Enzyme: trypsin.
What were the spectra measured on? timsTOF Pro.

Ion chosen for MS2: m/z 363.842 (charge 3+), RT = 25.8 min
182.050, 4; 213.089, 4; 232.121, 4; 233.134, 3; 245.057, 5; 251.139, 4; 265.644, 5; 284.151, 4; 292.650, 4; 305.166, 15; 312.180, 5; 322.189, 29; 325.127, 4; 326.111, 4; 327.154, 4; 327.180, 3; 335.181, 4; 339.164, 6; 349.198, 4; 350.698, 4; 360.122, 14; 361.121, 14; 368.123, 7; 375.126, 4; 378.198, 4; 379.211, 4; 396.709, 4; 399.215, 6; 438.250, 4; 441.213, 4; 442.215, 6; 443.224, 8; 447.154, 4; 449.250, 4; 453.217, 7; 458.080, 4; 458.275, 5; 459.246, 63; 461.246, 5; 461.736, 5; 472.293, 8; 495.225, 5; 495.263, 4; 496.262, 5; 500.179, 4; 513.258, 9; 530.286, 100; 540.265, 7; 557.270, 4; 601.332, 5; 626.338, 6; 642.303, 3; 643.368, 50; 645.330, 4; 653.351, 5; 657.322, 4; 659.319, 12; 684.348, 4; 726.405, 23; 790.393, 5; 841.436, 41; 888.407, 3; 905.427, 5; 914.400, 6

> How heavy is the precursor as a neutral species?
Applying (m/z − 1.00728) × 3 yields 1088.504 Da.

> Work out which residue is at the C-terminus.
It is arginine (R).

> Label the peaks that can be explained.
[(322.189, "y2+ +FR"), (459.246, "y3+ +H"), (530.286, "y4+ +A"), (265.644, "y4++"), (643.368, "y5+ +L"), (790.393, "y6+ +M(ox)"), (905.427, "y7+ +D"), (453.217, "y7++"), (447.154, "b4+"), (305.166, "y2-NH3+"), (442.215, "y3-NH3+"), (513.258, "y4-NH3+"), (626.338, "y5-NH3+"), (726.405, "y6-CH4SO+"), (841.436, "y7-CH4SO+"), (888.407, "y7-NH3+"), (213.089, "internal PD"), (360.122, "internal PDM(ox)")]

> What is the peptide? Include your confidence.
SPDM(ox)LAHFR [high, 99%]

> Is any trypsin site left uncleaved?
Zero.

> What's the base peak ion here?
The signal at m/z 530.286 corresponds to y4+, namely the last 4 residues (AHFR), charge 1+.